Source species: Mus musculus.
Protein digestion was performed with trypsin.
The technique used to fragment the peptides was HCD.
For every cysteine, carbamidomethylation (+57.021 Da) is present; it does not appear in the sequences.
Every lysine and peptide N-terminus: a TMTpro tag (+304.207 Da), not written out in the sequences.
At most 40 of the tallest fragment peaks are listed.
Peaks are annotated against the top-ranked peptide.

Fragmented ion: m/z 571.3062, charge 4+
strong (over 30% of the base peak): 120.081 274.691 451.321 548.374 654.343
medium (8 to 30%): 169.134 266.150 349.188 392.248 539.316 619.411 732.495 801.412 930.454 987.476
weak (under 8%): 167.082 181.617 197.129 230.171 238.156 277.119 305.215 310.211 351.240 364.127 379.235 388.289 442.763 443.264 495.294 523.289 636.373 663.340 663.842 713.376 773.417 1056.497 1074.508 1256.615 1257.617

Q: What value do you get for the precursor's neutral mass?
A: Take the m/z, subtract 1.00728, multiply what remains by 4, and you get 2281.196 Da.

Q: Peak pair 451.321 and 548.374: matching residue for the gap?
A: It works out to 97.053, which fits proline (P) (residue mass 97.053).

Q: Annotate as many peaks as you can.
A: 451.321 (y1), 548.374 (y2), 274.691 (y2 2+), 619.411 (y3), 310.211 (y3 2+), 732.495 (y4), 392.248 (b1), 539.316 (b2), 654.343 (b3), 801.412 (b4), 930.454 (b5), 987.476 (b6), 1074.508 (b7), 1056.497 (b7-H2O), 1256.615 (b9-H3PO4), 773.417 (a4), 169.134 (int(PV-CO)), 197.129 (int(PV)), 277.119 (int(FE)), 364.127 (int(S[Phospho]PV)), 120.081 (imm. F), 305.215 (tag ion), 1257.617 (b9-H3PO4 13C)

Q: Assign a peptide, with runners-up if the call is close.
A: SFDFEGSLS[Phospho]PVIAPK
Est. probability: 95%

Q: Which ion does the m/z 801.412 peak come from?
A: That's b4 at m/z 801.412, in other words the first 4 residues (SFDF), charge 1+.